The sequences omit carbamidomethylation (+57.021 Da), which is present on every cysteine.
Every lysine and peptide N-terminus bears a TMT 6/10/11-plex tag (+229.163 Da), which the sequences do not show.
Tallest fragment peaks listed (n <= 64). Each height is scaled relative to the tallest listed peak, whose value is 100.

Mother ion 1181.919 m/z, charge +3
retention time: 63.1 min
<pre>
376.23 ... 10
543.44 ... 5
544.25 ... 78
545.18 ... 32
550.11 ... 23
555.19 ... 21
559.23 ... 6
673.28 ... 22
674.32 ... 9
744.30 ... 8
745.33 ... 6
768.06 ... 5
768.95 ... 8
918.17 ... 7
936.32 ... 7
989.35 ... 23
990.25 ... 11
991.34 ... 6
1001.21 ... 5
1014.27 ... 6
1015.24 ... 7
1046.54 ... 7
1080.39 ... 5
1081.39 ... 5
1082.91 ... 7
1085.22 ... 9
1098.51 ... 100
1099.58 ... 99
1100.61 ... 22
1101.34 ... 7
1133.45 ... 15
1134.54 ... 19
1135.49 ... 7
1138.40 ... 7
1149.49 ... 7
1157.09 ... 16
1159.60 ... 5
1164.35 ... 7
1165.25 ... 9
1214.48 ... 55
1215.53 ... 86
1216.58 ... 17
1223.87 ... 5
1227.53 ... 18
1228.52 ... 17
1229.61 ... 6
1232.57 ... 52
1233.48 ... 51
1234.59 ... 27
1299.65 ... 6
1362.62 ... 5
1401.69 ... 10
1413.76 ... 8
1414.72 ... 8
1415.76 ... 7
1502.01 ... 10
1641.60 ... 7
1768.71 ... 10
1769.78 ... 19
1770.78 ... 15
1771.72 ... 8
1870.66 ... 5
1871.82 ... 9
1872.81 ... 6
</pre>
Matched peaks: 376.23 is y1 +K, 544.25 is y3 +PA, 673.28 is y4 +E, 744.30 is y5 +A, 1098.51 is y8 +PQE, 1227.53 is y9 +E, 1413.76 is y11 +DA, 559.23 is b3 +TEV, 989.35 is b7, 1046.54 is b8 +G, 1133.45 is b9 +S, 1232.57 is b10 +V, 1080.39 is y8-H2O, 1081.39 is y8-NH3, 1214.48 is b10-H2O or b21-H2O++, 545.18 is y3 13C, 674.32 is y4 13C, 990.25 is b7 13C
Match: TEVEETAGSVPAEELVEMDAEPQEAEPAK 99%
Modified residues: only the fixed ones
Theoretical neutral mass: 3542.7228 Da
Protein match: A-kinase anchor protein 12 (AKAP12, Q02952)
Residues: 433-461
Neutral mass: 3542.735 Da
Residues whose order the peaks leave open: T1-V3, E4-A7, P11-M18, D19-A20, P22-E24, P27-A28

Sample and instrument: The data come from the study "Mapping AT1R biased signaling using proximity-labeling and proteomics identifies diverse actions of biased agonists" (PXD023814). organism=Homo sapiens. The study maps proteins near the angiotensin II type 1 receptor (AT1R) after stimulation with six ligands of different bias (full agonist, partial agonist, G protein-biased and beta-arrestin-biased agonists) at 90 s, 10 min and 60 min, using APEX peroxidase proximity labeling in receptor-overexpressing cells. Biotinylated proteins were enriched and quantified by multiplexed TMT proteomics, with four independent experiments per time point. Sample details: material: cells (streptavidin-enriched proximity-labeled proteins); genotype: doxycycline-inducible AT1R-APEX overexpression; extract: biotin-streptavidin enrichment; method: TMT multiplexed labeling, Orbitrap. The proteins underwent trypsin digestion. The peptide ions were fragmented by CID. Fragment masses are of low resolution, good to about 0.5 m/z.